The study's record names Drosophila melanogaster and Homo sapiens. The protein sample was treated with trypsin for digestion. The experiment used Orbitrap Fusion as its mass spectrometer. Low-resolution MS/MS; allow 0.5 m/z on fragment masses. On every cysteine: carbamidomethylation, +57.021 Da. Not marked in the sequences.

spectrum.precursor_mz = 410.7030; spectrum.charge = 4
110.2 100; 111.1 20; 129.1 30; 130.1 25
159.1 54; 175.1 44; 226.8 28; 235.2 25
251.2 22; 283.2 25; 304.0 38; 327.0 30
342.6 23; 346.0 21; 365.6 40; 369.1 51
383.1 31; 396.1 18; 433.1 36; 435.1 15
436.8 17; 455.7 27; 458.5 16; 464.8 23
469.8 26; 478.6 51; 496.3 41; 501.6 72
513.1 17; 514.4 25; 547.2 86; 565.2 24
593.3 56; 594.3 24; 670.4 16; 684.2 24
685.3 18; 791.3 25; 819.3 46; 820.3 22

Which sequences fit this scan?
HPERPIPEHNEER, very strong

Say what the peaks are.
{"110.2": "imm. H", "547.2": "y4", "501.6": "y12^3", "478.6": "b8^2", "175.1": "y1", "365.6": "b6^2", "304.0": "y2", "433.1": "y3", "455.7": "y7^2", "235.2": "b2", "684.2": "y5", "342.6": "y5^2", "346.0": "b3-H2O"}

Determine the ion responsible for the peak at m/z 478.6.
You are looking at b8^2 at m/z 478.6, which corresponds to the first 8 residues (HPERPIPE), charge 2+.